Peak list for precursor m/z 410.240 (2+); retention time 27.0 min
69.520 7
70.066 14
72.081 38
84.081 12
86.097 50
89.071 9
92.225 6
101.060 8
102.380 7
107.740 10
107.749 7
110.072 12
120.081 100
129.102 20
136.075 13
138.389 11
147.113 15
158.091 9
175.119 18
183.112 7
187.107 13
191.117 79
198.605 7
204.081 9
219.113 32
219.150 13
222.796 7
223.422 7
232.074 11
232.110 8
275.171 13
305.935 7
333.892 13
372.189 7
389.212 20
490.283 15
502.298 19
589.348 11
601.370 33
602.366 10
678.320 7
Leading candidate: AFVLNGAK - 0.99
Calculated monoisotopic mass: 818.4650 Da | Matched intensity: 62% | Bond coverage: 5 of 7 | Measured neutral mass: 818.465 Da
Assigned peaks: 147.113 y1; 275.171 y3; 389.212 y4; 502.298 y5; 601.370 y6; 219.113 b2; 129.102 y1-H2O; 372.189 y4-NH3; 191.117 a2; 72.081 Imm-V; 84.081 Imm-K-NH3; 86.097 Imm-L/I; 120.081 Imm-F

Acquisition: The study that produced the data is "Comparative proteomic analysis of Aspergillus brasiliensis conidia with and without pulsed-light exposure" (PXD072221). The sample was sourced from Aspergillus brasiliensis CBS 101740. Experimental condition: strain: CBS 101740; material: conidia; treatment: untreated control; dose: 0 J/cm2. Digestion enzyme: trypsin. Analysis was carried out on Q Exactive HF.